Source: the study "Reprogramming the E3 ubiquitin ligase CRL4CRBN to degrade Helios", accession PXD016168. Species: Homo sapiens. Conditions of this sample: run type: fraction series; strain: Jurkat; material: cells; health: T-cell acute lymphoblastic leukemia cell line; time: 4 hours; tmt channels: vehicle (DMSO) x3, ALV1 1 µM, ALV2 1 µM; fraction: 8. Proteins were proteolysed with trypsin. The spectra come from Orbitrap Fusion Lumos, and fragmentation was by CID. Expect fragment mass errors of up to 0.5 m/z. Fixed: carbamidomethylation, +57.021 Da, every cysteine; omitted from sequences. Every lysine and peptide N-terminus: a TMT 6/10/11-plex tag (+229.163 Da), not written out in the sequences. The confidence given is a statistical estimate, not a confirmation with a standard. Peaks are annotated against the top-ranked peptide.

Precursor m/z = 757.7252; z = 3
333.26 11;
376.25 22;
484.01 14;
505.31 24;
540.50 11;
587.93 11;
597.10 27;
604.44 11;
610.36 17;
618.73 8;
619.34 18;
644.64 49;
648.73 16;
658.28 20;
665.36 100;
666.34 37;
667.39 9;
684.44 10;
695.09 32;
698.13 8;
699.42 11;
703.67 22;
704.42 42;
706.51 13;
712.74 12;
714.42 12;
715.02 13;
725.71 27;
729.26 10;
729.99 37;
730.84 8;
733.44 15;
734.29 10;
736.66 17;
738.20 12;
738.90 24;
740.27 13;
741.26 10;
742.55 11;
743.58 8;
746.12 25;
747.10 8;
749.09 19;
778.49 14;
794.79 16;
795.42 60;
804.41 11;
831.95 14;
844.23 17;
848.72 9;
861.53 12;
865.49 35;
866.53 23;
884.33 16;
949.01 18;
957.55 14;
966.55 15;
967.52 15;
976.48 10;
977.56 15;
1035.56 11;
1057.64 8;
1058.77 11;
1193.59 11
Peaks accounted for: 376.25: y1, 484.01: y6^2+, 505.31: y2, 540.50: y7^2+, 597.10: b8^2+, 604.44: b3, 644.64: b9-H2O^2+, 648.73: y9^2+, 665.36: y3, 666.34: y3 13C, 695.09: b10-H2O^2+, 712.74: y10^2+, 733.44: b4, 778.49: y4, 865.49: y5, 866.53: y5 13C, 966.55: y6, 976.48: b6
Proposed peptide: NLFEDQN(+0.98)TLTSICEK - more likely than not; else NLFEDQ(+0.98)NTLTSICEK - less likely; else N(+0.98)LFEDQNTLTSICEK - less likely
Protein match: Exportin-2 (CSE1L, P55060) | Protein positions: 332-346